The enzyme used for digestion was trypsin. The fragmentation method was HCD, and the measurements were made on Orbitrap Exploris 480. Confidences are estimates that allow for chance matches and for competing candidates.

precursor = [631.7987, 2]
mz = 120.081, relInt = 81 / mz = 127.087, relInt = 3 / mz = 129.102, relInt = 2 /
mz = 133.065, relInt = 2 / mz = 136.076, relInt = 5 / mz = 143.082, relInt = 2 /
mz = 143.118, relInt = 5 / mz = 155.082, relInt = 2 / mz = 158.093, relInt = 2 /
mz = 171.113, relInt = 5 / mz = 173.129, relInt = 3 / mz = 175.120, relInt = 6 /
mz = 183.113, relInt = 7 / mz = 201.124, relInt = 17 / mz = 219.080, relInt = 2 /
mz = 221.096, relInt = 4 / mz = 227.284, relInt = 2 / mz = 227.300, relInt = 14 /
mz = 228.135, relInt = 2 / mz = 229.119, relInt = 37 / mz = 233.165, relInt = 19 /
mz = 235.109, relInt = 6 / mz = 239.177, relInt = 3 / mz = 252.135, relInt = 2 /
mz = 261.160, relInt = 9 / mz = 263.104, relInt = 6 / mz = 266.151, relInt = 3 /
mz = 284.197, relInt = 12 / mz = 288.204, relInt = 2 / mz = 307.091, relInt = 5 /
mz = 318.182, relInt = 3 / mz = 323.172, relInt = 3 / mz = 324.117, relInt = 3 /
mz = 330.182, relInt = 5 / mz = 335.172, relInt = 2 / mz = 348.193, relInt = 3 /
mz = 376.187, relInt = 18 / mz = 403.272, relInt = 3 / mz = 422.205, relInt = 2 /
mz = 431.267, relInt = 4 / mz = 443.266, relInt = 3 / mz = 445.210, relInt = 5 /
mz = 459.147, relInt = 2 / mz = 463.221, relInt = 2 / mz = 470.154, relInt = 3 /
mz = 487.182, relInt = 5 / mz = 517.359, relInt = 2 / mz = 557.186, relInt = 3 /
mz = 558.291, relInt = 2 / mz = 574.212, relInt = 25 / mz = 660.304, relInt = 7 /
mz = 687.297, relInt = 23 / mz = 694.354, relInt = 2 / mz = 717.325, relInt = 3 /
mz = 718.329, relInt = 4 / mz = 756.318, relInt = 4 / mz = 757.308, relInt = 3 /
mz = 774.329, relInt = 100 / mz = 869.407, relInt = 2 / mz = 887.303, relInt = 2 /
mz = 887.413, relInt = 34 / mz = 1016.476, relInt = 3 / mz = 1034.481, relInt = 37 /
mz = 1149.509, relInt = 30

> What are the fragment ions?
774.329: y6, 120.081: F immonium, 229.119: b2, 1034.481: y8, 887.413: y7, 1149.509: y9, 574.212: y4, 687.297: y5, 233.165: internal-FL-CO, 376.187: b3, 201.124: a2, 261.160: internal-FL, 175.120: y1, 235.109: internal-DF-CO, 263.104: internal-DF, 136.076: Y immonium, 307.091: y2-NH3, 487.182: y3, 756.318: y6-H2O, 348.193: a3, 757.308: y6-NH3, 470.154: y3-NH3, 324.117: y2, 557.186: y4-NH3, 1016.476: y8-H2O, 558.291: b5-H2O, 869.407: y7-H2O, 158.093: y1-NH3, 463.221: internal-DFLS

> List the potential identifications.
IDFLSLSYC[+45.9877]R [0.99]

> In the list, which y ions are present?
y1, y2, y3, y4, y5, y6, y7, y8 and y9.

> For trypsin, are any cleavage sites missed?
No site was missed.

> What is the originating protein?
Pyruvate kinase (At2g36580, Q9SJQ0), residues 221 to 230 (shared; other genes: 6).